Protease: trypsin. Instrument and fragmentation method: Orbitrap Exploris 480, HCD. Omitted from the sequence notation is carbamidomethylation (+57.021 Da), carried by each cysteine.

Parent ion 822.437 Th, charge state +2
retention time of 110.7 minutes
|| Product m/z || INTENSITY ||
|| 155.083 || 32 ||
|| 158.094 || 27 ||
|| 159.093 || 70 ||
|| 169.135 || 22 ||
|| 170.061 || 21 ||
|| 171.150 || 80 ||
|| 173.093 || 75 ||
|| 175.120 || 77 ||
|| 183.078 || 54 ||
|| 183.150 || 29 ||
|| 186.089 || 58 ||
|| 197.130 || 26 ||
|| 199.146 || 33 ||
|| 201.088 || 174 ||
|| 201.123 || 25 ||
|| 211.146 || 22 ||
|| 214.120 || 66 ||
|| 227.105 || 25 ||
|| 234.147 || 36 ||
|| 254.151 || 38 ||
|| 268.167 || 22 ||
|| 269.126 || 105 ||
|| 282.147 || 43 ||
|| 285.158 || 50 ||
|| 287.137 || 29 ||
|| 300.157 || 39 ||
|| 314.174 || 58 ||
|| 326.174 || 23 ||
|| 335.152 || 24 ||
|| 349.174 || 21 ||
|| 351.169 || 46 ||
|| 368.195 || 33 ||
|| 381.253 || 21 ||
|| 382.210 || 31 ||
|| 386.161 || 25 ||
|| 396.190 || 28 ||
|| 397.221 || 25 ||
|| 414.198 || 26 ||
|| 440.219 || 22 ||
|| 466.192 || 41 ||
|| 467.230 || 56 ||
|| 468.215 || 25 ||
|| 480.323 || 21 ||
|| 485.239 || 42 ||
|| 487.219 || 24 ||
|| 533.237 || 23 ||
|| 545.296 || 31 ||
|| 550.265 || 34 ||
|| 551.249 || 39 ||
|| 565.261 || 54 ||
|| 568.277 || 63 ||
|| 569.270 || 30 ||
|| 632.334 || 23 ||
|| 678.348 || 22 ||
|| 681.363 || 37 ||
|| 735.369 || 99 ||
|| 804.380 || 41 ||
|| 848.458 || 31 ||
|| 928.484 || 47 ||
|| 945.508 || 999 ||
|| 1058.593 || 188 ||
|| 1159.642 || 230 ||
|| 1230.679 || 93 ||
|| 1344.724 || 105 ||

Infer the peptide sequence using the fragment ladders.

Precursor m/z 822.437 at 2+ works out to 1642.859 Da neutral mass.

y series | from C-terminus | start H2O + H+ (19.018):
y1 175.120: +156.102 = R
y2 335.152: +160.032 = C(+57.02)
y3 466.192: +131.040 = M
y4 565.261: +99.069 = V
y5 678.348: +113.087 = L/I
y6 735.369: +57.021 = G
y7 848.458: +113.089 = L/I
y8 945.508: +97.050 = P
y9 1058.593: +113.085 = L/I
y10 1159.642: +101.049 = T
y11 1230.679: +71.037 = A
y12 1344.724: +114.045 = N
Gap between the last y ion and the whole peptide (MH+): 299.14 = a gap, left open

Starting from a proton (1.007), the b series reads from the N-terminus:
b2 201.088: +200.081 = possibly A + E
b3 300.157: +99.069 = V
b4 414.198: +114.041 = N
b5 485.239: +71.041 = A

Together the steps give [200.081 Da]VNATLPLGLVMCR, with each open stretch written as its mass. Leu and Ile weigh the same, so both are written L.

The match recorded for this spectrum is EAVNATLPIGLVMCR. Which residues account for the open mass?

200.081: EA, 200.080 by calculation
Whole peptide: calculated 1642.853 Da, measured 1642.859.

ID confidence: 99%
Fragment matches: y1-NH3 (158.094), a2 (173.093), y1 (175.120), b2-H2O (183.078), int. LP-CO (183.150), int. NA (186.089), b2 (201.088), int. LP (211.146), int. VN (214.120), int. PIG (268.167), int. NAT-H2O (269.126), b3-H2O (282.147), int. AVN (285.158), int. NAT (287.137), b3 (300.157), y2 (335.152), int. LPIG (381.253), b4-H2O (396.190), b4 (414.198), y3 (466.192), b5-H2O (467.230), b5-NH3 (468.215), int. PIGLV (480.323), b5 (485.239), y4 (565.261), b6-H2O (568.277), y5 (678.348), b7-H2O (681.363), y6 (735.369), y7 (848.458), y8-NH3 (928.484), y8 (945.508), y9 (1058.593), y10 (1159.642), y11 (1230.679), y12 (1344.724)